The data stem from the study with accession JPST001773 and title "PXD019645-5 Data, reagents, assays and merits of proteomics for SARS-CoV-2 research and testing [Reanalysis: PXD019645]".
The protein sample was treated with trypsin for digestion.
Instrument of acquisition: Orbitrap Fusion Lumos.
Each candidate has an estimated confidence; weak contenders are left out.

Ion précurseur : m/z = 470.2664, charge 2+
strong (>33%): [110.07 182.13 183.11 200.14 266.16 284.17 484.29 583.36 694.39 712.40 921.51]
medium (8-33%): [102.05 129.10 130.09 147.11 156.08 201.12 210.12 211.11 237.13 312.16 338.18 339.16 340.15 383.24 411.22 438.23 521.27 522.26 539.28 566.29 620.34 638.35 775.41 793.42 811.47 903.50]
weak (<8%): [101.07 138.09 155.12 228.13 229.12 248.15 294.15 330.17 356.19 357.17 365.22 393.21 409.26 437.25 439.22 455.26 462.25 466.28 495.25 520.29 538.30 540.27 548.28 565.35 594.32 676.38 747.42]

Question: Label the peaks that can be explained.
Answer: {"183.11": "int(VT-18)", "284.17": "y2", "484.29": "y4", "712.40": "y6", "694.39": "y6-18", "110.07": "imm(H)", "200.14": "a2", "266.16": "y2-18", "583.36": "y5", "211.11": "b2-17", "147.11": "y1", "340.15": "b3-17", "102.05": "imm(E)", "383.24": "y3", "793.42": "b7", "210.12": "b2-18", "638.35": "b6-18", "338.18": "int(TVH)", "775.41": "b7-18", "129.10": "y1-18", "539.28": "b5-18", "130.09": "y1-17", "312.16": "int(EVT-18)", "339.16": "b3-18", "438.23": "b4-18", "201.12": "int(VT)", "811.47": "y7", "237.13": "int(VH)", "228.13": "b2", "466.28": "y4-18", "437.25": "int(VTVH)", "540.27": "b5-17", "101.07": "a1", "229.12": "int(VE)", "565.35": "y5-18", "330.17": "int(EVT)", "439.22": "b4-17"}

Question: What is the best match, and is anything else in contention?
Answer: QVEVTVHK [99%]

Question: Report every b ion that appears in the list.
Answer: b2 and b7.

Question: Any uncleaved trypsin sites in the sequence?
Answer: No missed sites.